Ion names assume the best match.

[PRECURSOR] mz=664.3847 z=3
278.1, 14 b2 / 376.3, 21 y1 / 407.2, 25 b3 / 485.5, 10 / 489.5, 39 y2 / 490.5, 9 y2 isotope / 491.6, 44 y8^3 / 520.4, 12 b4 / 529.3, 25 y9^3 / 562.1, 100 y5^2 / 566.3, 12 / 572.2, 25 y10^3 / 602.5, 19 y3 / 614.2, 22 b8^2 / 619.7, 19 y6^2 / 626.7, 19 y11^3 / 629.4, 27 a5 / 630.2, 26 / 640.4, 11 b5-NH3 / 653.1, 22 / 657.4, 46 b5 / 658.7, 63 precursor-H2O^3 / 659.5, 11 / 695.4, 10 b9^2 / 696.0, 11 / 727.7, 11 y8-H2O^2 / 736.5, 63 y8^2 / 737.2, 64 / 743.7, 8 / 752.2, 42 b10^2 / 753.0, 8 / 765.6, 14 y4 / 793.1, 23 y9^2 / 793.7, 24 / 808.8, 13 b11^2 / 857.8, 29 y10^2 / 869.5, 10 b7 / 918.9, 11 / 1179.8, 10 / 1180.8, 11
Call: NYELHPDK(+229.16)YILK(+229.16)
Match confidence: very high
Runners-up: none
Chemical formula: C88[13C]8H149N19[15N]2O24 | Calculated mass: 1990.1293 Da | Precursor mass error: +1.5 ppm | Matched intensity: 77% | Bonds covered: 11 of 11 | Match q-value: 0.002 | Neutral mass: 1990.132 Da | Residues whose order the peaks leave open: none

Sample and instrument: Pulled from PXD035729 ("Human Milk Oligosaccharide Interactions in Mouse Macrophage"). Sample origin: Mus musculus. Recorded for this sample: strain: RAW 264.7; material: macrophage cells; extract: streptavidin enrichment of probe-crosslinked proteins. Cleavage enzyme: trypsin. The fragmentation method was CID. Expect fragment mass errors of up to 0.5 m/z.